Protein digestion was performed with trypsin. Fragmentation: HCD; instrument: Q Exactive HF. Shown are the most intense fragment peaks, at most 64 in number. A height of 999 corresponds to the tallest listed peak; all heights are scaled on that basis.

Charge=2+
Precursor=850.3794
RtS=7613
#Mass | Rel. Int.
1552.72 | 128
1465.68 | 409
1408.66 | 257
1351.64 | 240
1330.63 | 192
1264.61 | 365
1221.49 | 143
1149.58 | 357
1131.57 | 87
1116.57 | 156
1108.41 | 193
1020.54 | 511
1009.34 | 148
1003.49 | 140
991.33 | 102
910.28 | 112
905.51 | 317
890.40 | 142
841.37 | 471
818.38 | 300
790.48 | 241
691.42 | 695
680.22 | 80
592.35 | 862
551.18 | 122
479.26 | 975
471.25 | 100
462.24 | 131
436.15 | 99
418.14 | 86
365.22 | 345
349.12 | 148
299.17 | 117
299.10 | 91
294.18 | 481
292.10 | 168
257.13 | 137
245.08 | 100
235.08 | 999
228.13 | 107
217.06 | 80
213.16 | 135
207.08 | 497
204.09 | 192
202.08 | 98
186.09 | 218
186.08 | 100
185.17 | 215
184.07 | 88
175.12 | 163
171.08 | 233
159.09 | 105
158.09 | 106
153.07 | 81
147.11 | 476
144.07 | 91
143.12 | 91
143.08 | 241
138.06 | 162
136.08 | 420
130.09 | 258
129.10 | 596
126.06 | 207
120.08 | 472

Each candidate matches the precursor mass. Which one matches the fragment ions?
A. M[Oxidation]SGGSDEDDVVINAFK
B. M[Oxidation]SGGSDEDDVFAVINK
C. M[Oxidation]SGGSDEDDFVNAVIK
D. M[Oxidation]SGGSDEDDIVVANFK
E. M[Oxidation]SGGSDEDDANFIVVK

Candidate A, M[Oxidation]SGGSDEDDVVINAFK.

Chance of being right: 99%
Peak identities:
y1+ 147.11
y2+ 294.18
y3+ 365.22
y4+ 479.26
y5+ 592.35
y6+ 691.42
y7+ 790.48
y8+ 905.51
y9+ 1020.54
y10+ 1149.58
y11+ 1264.61
y12+ 1351.64
y13+ 1408.66
y14+ 1465.68
y15+ 1552.72
b2+ 235.08
b3+ 292.10
b4+ 349.12
b5+ 436.15
b6+ 551.18
b7+ 680.22
b9+ 910.28
b10+ 1009.34
b11+ 1108.41
b12+ 1221.49
y1-H2O+ 129.10
y1-NH3+ 130.09
y4-NH3+ 462.24
y10-H2O+ 1131.57
b2-CH4SO+ 171.08
b2-H2O+ 217.06
b5-H2O+ 418.14
b10-H2O+ 991.33
a2+ 207.08
precursor-CH4SO++ 818.38
precursor-H2O++ 841.37
NA-CO internal 158.09
SGG-H2O internal 184.07
VI-CO internal 185.17
NA internal 186.09
SGG internal 202.08
VI internal 213.16
IN internal 228.13
DE internal 245.08
INA internal 299.17
F immonium 120.08